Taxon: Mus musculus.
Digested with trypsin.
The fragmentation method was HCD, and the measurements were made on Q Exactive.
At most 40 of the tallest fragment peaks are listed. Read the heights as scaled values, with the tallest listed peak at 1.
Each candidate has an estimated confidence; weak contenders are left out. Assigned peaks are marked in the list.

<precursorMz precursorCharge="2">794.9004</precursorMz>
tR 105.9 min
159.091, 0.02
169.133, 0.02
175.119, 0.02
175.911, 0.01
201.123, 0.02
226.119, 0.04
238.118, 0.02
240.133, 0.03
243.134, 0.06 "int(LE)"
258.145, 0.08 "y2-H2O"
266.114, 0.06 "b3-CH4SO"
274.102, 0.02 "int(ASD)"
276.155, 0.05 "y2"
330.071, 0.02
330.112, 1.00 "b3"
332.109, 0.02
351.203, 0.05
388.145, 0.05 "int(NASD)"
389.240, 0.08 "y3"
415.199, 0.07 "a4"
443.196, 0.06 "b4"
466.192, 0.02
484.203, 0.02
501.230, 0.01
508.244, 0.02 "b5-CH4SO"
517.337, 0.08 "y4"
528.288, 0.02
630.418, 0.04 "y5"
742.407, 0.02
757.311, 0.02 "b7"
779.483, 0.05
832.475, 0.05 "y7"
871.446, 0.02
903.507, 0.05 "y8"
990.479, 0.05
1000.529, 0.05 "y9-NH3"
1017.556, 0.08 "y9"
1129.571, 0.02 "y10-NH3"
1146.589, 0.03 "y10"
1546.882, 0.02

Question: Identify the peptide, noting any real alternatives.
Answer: {"[Gln->pyro-Glu]-QAM[Oxidation]LENASDIKLEK": "very strong, 99%"}